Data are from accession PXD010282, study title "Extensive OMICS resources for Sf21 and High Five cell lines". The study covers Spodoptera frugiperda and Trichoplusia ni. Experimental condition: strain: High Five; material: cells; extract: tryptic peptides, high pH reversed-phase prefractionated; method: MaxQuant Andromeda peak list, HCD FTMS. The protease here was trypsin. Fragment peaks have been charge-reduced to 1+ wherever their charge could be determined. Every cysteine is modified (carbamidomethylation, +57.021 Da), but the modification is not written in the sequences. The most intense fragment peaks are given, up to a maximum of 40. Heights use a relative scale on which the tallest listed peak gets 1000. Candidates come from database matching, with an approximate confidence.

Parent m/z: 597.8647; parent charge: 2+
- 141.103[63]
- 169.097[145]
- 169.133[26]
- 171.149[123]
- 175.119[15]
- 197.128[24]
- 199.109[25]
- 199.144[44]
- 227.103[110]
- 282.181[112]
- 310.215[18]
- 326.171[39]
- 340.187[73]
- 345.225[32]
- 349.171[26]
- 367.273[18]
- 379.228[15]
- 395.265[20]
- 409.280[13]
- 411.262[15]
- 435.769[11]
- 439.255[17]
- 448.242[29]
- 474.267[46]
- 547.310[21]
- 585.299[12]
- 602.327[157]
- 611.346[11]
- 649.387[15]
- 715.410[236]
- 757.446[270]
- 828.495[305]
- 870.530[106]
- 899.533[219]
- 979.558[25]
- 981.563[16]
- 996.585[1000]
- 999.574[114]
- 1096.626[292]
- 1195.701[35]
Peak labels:
141.10	PA-28 internal
169.10	PA internal
169.13	VP-28 internal
171.15	a2
175.12	y1
197.13	VP internal
199.14	b2
282.18	PAL internal
345.23	y3
395.27	PALL internal
474.27	y4
585.30	y5-17
602.33	y5
715.41	y6
828.50	y7
899.53	y8
979.56	y9-17
996.59	y9
Peptide matches:
1. VVPALLQEGLR | very strong, 99%
Calculated mass: 1193.7132 Da
Bond coverage: 8 of 10
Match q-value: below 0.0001
From protein: DNA ligase (LOC113494405, A0A7E5VJR0)
Residues: 485-495
Order not shown by the fragments: G9-L10